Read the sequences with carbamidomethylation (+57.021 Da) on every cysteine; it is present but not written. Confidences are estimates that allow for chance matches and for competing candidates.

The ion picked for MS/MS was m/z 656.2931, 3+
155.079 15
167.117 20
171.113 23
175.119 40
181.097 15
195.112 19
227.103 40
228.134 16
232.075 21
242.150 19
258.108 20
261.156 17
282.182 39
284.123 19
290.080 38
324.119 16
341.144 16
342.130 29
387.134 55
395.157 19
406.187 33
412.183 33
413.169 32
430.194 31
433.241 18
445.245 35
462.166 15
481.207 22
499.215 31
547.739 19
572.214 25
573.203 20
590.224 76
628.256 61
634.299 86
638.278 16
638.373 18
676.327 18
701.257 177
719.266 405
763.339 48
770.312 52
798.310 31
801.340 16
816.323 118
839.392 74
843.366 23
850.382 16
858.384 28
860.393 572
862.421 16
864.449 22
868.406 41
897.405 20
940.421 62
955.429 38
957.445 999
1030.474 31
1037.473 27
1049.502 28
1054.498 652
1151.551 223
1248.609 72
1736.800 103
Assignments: 175.119 is y1, 406.187 is y3, 634.299 is y5, 763.339 is y6, 860.393 is y7, 957.445 is y8, 1054.498 is y9, 1151.551 is y10, 1248.609 is y11, 258.108 is b2, 430.194 is b4, 590.224 is b5, 719.266 is b6, 816.323 is b7, 843.366 is y7-NH3, 940.421 is y8-NH3, 1037.473 is y9-NH3, 341.144 is b3-H2O, 342.130 is b3-NH3, 412.183 is b4-H2O, 413.169 is b4-NH3, 572.214 is b5-H2O, 573.203 is b5-NH3, 701.257 is b6-H2O, 798.310 is b7-H2O, 167.117 is internal-PP-CO, 195.112 is internal-PP, 227.103 is internal-EP, 232.075 is internal-AC, 290.080 is internal-CE, 387.134 is internal-CEP, 462.166 is internal-ETAC
Match: QETACEPPPPPEVECAR (0.99)
Monoisotopic mass: 1965.8561 Da
Share of listed intensity explained: 82%
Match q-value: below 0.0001
Measured neutral mass: 1965.857 Da
Residues whose order the peaks leave open: Q1-E2, T3-A4, V13-E14, C15-A16

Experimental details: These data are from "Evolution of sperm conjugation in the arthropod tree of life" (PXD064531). Protease: trypsin. Source instrument: Orbitrap Fusion Lumos.